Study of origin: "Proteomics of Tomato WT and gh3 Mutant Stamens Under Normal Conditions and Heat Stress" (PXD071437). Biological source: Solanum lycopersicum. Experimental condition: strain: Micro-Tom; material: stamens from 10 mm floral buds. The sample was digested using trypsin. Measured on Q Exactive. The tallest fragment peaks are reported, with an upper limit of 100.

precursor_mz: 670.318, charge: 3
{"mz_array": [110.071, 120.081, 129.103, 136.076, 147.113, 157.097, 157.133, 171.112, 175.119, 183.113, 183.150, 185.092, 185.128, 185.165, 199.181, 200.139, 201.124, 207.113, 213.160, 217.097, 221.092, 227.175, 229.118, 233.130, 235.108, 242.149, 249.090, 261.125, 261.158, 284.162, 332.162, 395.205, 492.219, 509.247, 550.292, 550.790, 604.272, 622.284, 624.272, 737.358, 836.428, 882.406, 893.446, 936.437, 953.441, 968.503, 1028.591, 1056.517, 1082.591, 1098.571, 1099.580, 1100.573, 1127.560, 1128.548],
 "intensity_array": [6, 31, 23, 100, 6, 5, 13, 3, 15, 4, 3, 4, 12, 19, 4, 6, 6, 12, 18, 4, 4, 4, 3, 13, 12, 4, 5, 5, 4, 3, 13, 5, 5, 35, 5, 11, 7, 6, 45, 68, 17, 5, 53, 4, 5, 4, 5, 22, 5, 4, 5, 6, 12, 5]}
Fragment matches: 120.081 -> imm(F), 129.103 -> internal VG-CO, 136.076 -> imm(Y), 157.097 -> internal VG, 175.119 -> y1, 185.092 -> internal SP, 185.165 -> internal VL-CO, 201.124 -> internal LD-CO, 207.113 -> a2, 213.160 -> internal VL, 217.097 -> b2-H2O, 221.092 -> internal YG, 229.118 -> internal LD, 233.130 -> internal PY-CO, 235.108 -> b2, 261.125 -> internal PY, 332.162 -> internal PYA, 395.205 -> y3, 492.219 -> y4-NH3, 509.247 -> y4, 604.272 -> b7-H2O, 622.284 -> b7, 624.272 -> y5, 737.358 -> y6, 836.428 -> y7, 882.406 -> b9, 893.446 -> y8, 953.441 -> b10, 1056.517 -> y9, 1127.560 -> y10
Peptide call: FSVGSGSPYAYGVLDNGYR (0.99)
PTMs: none
Chemical formula: C91H129N23O29
Matched intensity: 81%
Backbone bonds with an ion: 11 of 18
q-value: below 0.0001